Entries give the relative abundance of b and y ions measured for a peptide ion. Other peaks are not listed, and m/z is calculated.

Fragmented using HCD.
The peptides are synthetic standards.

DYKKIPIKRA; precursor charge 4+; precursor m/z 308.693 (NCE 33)
195.467 2 y5+++
244.171 3 y4++
246.156 23 y2+
292.698 76 y5++
324.689 3 b5++
349.240 5 y6++
372.913 7 y9+++
374.251 100 y3+
407.193 2 b3+
413.287 4 y7++
477.335 7 y8++
487.335 62 y4+
535.287 4 b4+
584.388 52 y5+
648.372 4 b5+
697.472 8 y6+

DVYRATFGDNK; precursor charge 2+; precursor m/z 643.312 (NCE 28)
147.113 14 y1+
215.103 6 b2+
261.156 57 y2+
376.183 4 y3+
433.204 8 y4+
513.238 1 b9++
534.267 7 b4+
536.265 5 y9++
580.273 7 y5+
585.799 22 y10++
605.304 4 b5+
681.320 2 y6+
706.352 14 b6+
752.357 4 y7+
853.420 16 b7+
908.458 2 y8+
910.442 15 b8+
1025.469 100 b9+
1071.522 5 y9+
1139.512 24 b10+

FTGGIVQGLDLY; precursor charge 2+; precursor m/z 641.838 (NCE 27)
182.081 100 y1+
249.123 5 b2+
295.165 23 y2+
363.166 5 b4+
410.192 5 y3+
476.250 19 b5+
523.276 2 y4+
575.319 20 b6+
580.298 5 y5+
703.377 20 b7+
708.356 18 y6+
760.399 6 b8+
807.425 10 y7+
873.483 8 b9+
988.510 91 b10+
1101.594 38 b11+

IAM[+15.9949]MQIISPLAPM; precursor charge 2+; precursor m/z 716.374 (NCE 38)
150.058 3 y1+
185.128 2 b2+
247.111 100 y2+
318.148 5 y3+
332.164 6 b3+
463.204 3 b4+
528.285 1 y5+
591.263 12 b5+
704.347 8 b6+
817.431 1 b7+
904.463 1 b8+

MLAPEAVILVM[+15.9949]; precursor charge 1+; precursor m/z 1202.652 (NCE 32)
166.053 20 y1+
245.132 10 b2+
265.122 35 y2+
316.169 15 b3+
378.206 13 y3+
491.290 15 y4+
542.264 17 b5+
590.358 3 y5+
613.301 54 b6+
661.395 1 y6+
712.370 100 b7+
825.454 53 b8+
887.491 9 y8+
938.538 14 b9+
1037.606 2 b10+

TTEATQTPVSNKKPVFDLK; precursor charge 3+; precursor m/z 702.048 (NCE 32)
147.113 27 y1+
203.103 78 b2+
260.197 69 y2+
332.145 23 b3+
375.224 10 y3+
403.182 15 b4+
522.292 11 y4+
588.343 10 y10++
686.403 100 y12++
718.413 52 y6+
736.927 67 y13++
800.956 20 y14++
846.508 17 y7+
851.480 64 y15++
886.999 62 y16++
922.973 6 b17++
929.457 5 b9+
951.520 63 y17++
1002.044 6 y18++
1088.646 5 y9+
1175.678 14 y10+
1371.799 34 y12+
1472.847 5 y13+

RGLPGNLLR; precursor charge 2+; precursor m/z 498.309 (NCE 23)
175.119 100 y1+
214.130 4 b2+
288.203 7 y2+
327.214 15 b3+
354.711 10 b7++
391.748 17 y7++
411.253 3 b8++
481.288 8 b5+
595.331 14 b6+
669.404 11 y6+
708.415 24 b7+
821.499 59 b8+
839.510 26 y8+

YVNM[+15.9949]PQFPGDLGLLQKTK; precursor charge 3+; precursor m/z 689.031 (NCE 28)
147.113 7 y1+
248.160 5 y2+
263.139 19 b2+
309.203 1 y5++
365.745 2 y6++
376.255 6 y3+
377.182 27 b3+
394.255 4 y7++
450.797 9 y8++
504.314 8 y4+
508.311 1 y9++
524.217 16 b4+
536.822 1 y10++
585.348 26 y11++
617.398 12 y5+
658.882 15 y12++
722.912 3 y13++
730.482 5 y6+
749.329 8 b6+
771.438 100 y14++
787.504 22 y7+
844.956 9 y15++
896.397 8 b7+
900.588 12 y8+
901.977 20 y16++
951.511 3 y17++
1015.615 3 y9+
1072.636 6 y10+
1165.498 3 b10+
1169.689 35 y11+
1316.757 10 y12+
1335.604 1 b12+
1541.869 4 y14+

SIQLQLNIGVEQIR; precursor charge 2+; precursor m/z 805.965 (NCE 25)
175.119 9 y1+
201.123 12 b2+
288.203 5 y2+
329.182 58 b3+
416.262 10 y3+
442.266 25 b4+
545.304 30 y4+
570.325 16 b5+
641.878 5 y11++
644.373 11 y5+
683.409 23 b6+
701.394 100 y6+
705.907 27 y12++
797.452 25 b7+
814.478 33 y7+
910.536 25 b8+
928.521 71 y8+
967.557 2 b9+
1041.605 73 y9+
1066.625 5 b10+
1169.664 51 y10+
1195.668 1 b11+
1282.748 31 y11+
1410.806 5 y12+
1436.811 1 b13+